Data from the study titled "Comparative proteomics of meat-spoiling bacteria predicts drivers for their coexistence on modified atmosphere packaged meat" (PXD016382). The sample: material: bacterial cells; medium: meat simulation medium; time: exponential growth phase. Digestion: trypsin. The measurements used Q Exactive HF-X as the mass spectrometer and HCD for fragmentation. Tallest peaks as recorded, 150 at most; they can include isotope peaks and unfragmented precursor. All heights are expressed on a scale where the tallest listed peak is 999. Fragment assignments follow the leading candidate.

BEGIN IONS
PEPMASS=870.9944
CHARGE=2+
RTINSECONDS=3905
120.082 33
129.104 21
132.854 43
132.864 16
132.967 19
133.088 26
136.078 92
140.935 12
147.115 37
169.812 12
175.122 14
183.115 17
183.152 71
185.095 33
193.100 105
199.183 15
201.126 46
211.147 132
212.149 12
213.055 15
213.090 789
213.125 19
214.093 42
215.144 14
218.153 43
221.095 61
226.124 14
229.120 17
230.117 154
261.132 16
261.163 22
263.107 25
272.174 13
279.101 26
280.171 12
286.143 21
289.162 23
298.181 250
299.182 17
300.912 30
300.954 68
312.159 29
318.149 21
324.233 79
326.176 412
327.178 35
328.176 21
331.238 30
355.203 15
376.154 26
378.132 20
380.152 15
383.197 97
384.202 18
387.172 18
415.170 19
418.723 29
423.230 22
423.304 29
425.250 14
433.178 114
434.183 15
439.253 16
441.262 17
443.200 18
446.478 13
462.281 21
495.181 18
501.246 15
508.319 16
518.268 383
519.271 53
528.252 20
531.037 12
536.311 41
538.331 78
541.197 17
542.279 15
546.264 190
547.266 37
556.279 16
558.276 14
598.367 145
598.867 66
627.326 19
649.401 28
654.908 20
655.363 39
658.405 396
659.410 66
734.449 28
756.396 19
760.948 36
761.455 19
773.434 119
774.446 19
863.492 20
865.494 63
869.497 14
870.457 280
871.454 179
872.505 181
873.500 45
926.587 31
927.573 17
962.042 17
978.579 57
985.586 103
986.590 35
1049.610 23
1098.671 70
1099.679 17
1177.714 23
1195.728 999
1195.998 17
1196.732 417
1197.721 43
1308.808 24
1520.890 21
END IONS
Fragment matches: 147.12 (y1 +K); 218.15 (y2 +A); 331.24 (y3 +I); 462.28 (y4 +M); 658.41 (y6 +PV); 773.43 (y7 +D); 985.59 (y9 +IV); 1098.67 (y10 +L); 1195.73 (y11 +P); 598.37 (y11²⁺); 1308.81 (y12 +I); 654.91 (y12²⁺); 1520.89 (y14 +PD); 760.95 (y14²⁺); 221.10 (b2 +GY); 318.15 (b3 +P); 433.18 (b4 +D); 546.26 (b5 +I); 756.40 (b7 +PL); 129.10 (y1-H2O); 201.13 (y2-NH3); 1177.71 (y11-H2O); 415.17 (b4-H2O); 528.25 (b5-H2O); 193.10 (a2); 518.27 (a5); 183.15 (internal IP-CO); 185.10 (internal PD-CO); 211.15 (internal IP); 213.09 (internal PD); 229.12 (internal DI); 312.16 (internal VDP); 324.23 (internal IPL); 326.18 (internal PDI); 328.18 (internal PVM); 376.15 (internal YPD); 423.23 (internal PDIP); 423.30 (internal PLIV); 441.26 (internal PVMI); 443.20 (internal DPVM); 536.31 (internal PDIPL); 538.33 (internal PLIVD); 649.40 (internal PDIPLI); 136.08 (imm Y); 212.15 (internal IP 13C); 214.09 (internal PD 13C); 327.18 (internal PDI 13C); 434.18 (b4 13C); 519.27 (a5 13C); 547.27 (b5 13C); 598.87 (y11²⁺ 13C); 659.41 (y6 13C); 761.46 (y14²⁺ 13C); 986.59 (y9 13C); 1099.68 (y10 13C); 1196.73 (y11 13C)
Peptide candidates:
- GYPDIPLIVDPVMIAK (secure)
PTMs: none | Monoisotopic mass: 1739.9532 Da | Precursor mass error: +12.1 ppm | Share of listed intensity explained: 71% | Protein match: Hydroxymethylpyrimidine/phosphomethylpyrimidine kinase (thiD, A0A2X0RQJ5) | Location: 96-111 | Protein's organism: Brochothrix thermosphacta | Neutral mass: 1739.974 Da